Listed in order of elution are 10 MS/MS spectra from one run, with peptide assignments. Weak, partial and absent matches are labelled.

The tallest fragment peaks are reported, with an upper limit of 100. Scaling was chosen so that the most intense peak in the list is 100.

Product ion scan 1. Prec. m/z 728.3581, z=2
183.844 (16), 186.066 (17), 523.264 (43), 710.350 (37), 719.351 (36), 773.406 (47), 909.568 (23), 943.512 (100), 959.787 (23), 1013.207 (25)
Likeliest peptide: GSSGSHGLHIYGQR
Posterior probability: 60%
Other contenders: none in contention
Ion assignments: 523.264 (y4) | 719.351 (prec-H2O(2+)) | 773.406 (y6) | 943.512 (y8)

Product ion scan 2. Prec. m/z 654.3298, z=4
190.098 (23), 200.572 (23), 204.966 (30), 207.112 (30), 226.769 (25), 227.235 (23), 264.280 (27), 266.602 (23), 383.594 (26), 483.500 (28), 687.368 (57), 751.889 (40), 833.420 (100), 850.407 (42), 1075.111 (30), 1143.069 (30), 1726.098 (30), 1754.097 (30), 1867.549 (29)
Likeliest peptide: AYGKTSNQVYESAETKPLEGEGKK
Posterior probability: 60%
Other contenders: none in contention
Ion assignments: 207.112 (a2) | 687.368 (y13(2+)) | 751.889 (y14(2+)) | 833.420 (y15(2+)) | 850.407 (b8)

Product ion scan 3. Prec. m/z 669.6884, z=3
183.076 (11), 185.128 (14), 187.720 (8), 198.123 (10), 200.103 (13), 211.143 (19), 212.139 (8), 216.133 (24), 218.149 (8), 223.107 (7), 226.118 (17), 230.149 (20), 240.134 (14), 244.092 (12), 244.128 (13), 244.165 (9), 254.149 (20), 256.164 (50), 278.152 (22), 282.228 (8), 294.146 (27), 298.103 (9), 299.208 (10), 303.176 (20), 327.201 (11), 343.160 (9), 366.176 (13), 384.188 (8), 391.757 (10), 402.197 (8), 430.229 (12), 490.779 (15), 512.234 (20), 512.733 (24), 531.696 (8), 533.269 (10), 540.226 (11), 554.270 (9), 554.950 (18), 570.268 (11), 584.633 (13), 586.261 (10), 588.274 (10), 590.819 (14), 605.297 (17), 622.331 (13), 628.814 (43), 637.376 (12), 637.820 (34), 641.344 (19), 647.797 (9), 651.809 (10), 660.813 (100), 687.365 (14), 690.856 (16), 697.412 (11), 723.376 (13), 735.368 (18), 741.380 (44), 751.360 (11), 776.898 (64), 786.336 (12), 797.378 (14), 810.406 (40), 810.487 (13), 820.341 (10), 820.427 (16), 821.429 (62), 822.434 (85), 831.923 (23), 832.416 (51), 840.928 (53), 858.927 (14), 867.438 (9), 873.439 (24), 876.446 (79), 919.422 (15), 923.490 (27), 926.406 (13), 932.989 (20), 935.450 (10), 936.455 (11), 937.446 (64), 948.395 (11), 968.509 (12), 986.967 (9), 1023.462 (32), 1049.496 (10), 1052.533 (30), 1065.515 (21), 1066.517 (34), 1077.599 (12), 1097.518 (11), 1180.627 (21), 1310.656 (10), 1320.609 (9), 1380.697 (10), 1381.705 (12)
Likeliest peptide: AALAQATAEKELSYKEQR
Posterior probability: 99%
Other contenders: none in contention
Modified residues: none; Monoisotopic mass: 2006.0433 Da; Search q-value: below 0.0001; From protein: t-SNARE coiled-coil homology domain-containing protein (CTHT_0060980, G0SF67); Organism: Chaetomium thermophilum
Ion assignments: 226.118 (internal ATA-H2O) | 244.128 (internal ATA) | 256.164 (b3) | 299.208 (a4) | 303.176 (y2) | 327.201 (b4) | 430.229 (internal TAEK) | 584.633 (y15(3+)) | 590.819 (y9(2+)) | 622.331 (y16(3+)) | 690.856 (y11(2+)) | 723.376 (y5) | 741.380 (y12(2+)) | 776.898 (y13(2+)) | 810.406 (y6) | 831.923 (y14-H2O(2+)) | 832.416 (y14-NH3(2+)) | 840.928 (y14(2+)) | 867.438 (y15-H2O(2+)) | 876.446 (y15(2+)) | 923.490 (y7) | 932.989 (y16(2+)) | 968.509 (y17(2+)) | 1052.533 (y8) | 1180.627 (y9) | 1380.697 (y11) | 1381.705 (y11 isotope)

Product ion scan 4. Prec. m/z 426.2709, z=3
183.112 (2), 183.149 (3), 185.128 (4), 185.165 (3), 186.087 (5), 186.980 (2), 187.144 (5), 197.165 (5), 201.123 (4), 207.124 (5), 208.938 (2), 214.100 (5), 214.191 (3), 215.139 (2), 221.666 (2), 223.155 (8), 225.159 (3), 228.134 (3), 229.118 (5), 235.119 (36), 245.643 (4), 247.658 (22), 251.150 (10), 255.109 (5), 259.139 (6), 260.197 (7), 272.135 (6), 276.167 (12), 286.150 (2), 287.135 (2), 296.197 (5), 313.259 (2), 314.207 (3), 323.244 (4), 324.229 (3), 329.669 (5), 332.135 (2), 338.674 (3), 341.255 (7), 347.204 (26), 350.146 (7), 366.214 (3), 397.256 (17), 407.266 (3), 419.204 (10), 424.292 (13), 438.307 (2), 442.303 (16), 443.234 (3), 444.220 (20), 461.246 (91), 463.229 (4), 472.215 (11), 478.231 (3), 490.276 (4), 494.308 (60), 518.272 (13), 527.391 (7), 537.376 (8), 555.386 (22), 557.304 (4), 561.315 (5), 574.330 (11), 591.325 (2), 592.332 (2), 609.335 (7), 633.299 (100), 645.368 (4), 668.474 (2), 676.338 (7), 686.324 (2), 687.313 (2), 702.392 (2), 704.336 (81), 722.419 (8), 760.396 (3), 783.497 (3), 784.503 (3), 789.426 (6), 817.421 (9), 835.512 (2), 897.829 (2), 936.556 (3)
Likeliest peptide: KLVTIIDPHIK
Posterior probability: 99%
Other contenders: none in contention
Modified residues: none; Monoisotopic mass: 1275.7915 Da; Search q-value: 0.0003; From protein: alpha-glucosidase (CTHT_0064960, G0SG42); Organism: Chaetomium thermophilum
Ion assignments: 214.191 (a2) | 225.159 (b2-NH3) | 247.658 (y4(2+)) | 260.197 (y2) | 296.197 (internal LVT-H2O) | 313.259 (a3) | 314.207 (internal LVT) | 323.244 (b3-H2O) | 324.229 (b3-NH3) | 341.255 (b3) | 350.146 (internal DPH) | 397.256 (y3) | 424.292 (b4-H2O) | 442.303 (b4) | 463.229 (internal IDPH) | 494.308 (y4) | 527.391 (a5) | 537.376 (b5-H2O) | 555.386 (b5) | 591.325 (y5-H2O) | 609.335 (y5) | 668.474 (b6) | 722.419 (y6) | 783.497 (b7) | 784.503 (b7 isotope) | 936.556 (y8)

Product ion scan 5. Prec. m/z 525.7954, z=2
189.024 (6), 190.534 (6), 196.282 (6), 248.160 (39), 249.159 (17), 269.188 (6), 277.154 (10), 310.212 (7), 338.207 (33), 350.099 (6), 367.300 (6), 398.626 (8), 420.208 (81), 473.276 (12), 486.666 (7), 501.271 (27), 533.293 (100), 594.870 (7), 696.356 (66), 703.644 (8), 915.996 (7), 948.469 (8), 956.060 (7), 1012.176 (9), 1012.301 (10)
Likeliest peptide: QLLYIGDTK
Posterior probability: 99%
Other contenders: none in contention
Modified residues: none; Monoisotopic mass: 1049.5757 Da; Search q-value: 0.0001; From protein: NADH dehydrogenase [ubiquinone] 1 alpha subcomplex subunit (CTHT_0027690, G0S775); Organism: Chaetomium thermophilum
Ion assignments: 248.160 (y2) | 249.159 (internal LY-CO) | 277.154 (internal LY) | 338.207 (b3-NH3) | 420.208 (y4) | 501.271 (b4-NH3) | 533.293 (y5) | 696.356 (y6)

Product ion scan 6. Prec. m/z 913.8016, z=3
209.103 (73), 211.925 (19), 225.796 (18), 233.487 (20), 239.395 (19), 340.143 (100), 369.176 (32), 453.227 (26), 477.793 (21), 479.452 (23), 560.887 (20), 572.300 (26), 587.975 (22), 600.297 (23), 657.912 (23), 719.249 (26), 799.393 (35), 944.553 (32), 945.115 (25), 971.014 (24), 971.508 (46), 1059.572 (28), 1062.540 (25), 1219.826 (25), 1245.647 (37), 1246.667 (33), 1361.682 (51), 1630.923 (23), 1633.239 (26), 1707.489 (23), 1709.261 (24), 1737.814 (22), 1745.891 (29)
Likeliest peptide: AHMLFQAPVGDVLDWDGDKIVGVTR
Posterior probability: 90%
Other contenders: none in contention
Modified residues: none; Monoisotopic mass: 2738.3850 Da; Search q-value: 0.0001; From protein: leucine--tRNA ligase (CTHT_0067600, G0SGU5); Organism: Chaetomium thermophilum
Ion assignments: 209.103 (b2) | 340.143 (b3) | 369.176 (internal PVGD) | 453.227 (b4) | 572.300 (a5) | 600.297 (b5) | 799.393 (b7) | 944.553 (y9) | 971.014 (y18(2+)) | 971.508 (y18(2+) isotope) | 1059.572 (y10) | 1245.647 (y11) | 1361.682 (b13-H2O)

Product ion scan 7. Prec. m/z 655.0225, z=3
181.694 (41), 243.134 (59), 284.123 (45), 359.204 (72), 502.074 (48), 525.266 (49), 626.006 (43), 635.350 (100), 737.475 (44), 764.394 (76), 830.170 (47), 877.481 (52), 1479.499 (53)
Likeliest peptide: ILPEGIQTSFIEYLSPR
Posterior probability: 90%
Other contenders: none in contention
Modified residues: none; Monoisotopic mass: 1962.0462 Da; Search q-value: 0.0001; From protein: Nifu-like protein (CTHT_0002160, G0RZ94); Organism: Chaetomium thermophilum
Ion assignments: 243.134 (internal IE) | 284.123 (internal PEG) | 359.204 (y3) | 525.266 (internal PEGIQ) | 635.350 (y5) | 764.394 (y6) | 877.481 (y7)

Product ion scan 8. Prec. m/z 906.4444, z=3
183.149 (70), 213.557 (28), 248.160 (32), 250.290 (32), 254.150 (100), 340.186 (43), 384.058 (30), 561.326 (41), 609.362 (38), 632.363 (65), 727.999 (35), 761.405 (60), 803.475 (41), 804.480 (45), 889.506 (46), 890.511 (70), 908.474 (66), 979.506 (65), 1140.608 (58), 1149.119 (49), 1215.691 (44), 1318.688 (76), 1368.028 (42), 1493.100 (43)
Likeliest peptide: LYTNIQAYSTDEPIEAFEAAIETK
Posterior probability: 90%
Other contenders: none in contention
Modified residues: none; Monoisotopic mass: 2716.3120 Da; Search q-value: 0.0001; From protein: Uncharacterized protein (CTHT_0071830, G0SFR4); Organism: Chaetomium thermophilum
Ion assignments: 248.160 (y2) | 340.186 (internal EPI) | 561.326 (y5) | 632.363 (y6) | 761.405 (y7) | 908.474 (y8) | 979.506 (y9) | 1318.688 (y12)

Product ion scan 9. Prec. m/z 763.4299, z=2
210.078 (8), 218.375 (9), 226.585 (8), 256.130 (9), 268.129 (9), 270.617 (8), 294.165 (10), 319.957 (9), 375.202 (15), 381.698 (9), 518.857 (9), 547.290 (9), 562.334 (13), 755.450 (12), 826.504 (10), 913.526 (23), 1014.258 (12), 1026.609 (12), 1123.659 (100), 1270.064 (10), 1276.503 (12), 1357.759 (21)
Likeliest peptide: APSFPLSALLWPAR
Posterior probability: 99%
Other contenders: none in contention
Modified residues: none; Monoisotopic mass: 1524.8453 Da; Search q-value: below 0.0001; From protein: Alpha-1,3-glucosyltransferase (CTHT_0057530, G0SCK2); Organism: Chaetomium thermophilum
Ion assignments: 256.130 (b3) | 562.334 (y10(2+)) | 755.450 (y6) | 913.526 (y8) | 1026.609 (y9) | 1123.659 (y10) | 1357.759 (y12)

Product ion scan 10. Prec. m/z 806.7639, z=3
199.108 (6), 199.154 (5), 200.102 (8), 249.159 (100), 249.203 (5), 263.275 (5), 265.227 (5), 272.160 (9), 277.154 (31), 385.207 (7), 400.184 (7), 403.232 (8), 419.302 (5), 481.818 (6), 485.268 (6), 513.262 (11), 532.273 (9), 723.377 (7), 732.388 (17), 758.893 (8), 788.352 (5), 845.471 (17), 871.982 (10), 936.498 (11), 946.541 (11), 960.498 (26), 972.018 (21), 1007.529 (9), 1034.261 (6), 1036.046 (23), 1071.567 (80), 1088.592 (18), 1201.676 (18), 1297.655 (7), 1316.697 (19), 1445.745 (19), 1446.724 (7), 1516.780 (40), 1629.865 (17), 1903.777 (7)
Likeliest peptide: YLAGAAELIAEDLKDISIEVER
Posterior probability: 99%
Other contenders: none in contention
Modified residues: none; Monoisotopic mass: 2417.2690 Da; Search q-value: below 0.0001; From protein: Fatty acid synthase subunit beta (CTHT_0037750, G0S867); Organism: Chaetomium thermophilum
Ion assignments: 200.102 (internal AGA) | 249.159 (a2) | 277.154 (b2) | 385.207 (internal AAEL) | 403.232 (y3) | 532.273 (y4) | 723.377 (y12(2+)) | 732.388 (y6) | 758.893 (y13(2+)) | 845.471 (y7) | 871.982 (y15(2+)) | 936.498 (y16(2+)) | 960.498 (y8) | 972.018 (y17(2+)) | 1007.529 (y18(2+)) | 1036.046 (y19(2+)) | 1071.567 (y20(2+)) | 1088.592 (y9) | 1201.676 (y10) | 1316.697 (y11) | 1445.745 (y12) | 1516.780 (y13) | 1629.865 (y14)

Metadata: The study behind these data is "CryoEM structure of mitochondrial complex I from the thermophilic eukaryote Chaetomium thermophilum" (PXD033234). The sample originates from Thermochaetoides thermophila. Sample details: material: purified mitochondrial complex I. Digest: trypsin. Fragmentation was carried out by HCD, with Orbitrap Fusion Lumos as the instrument.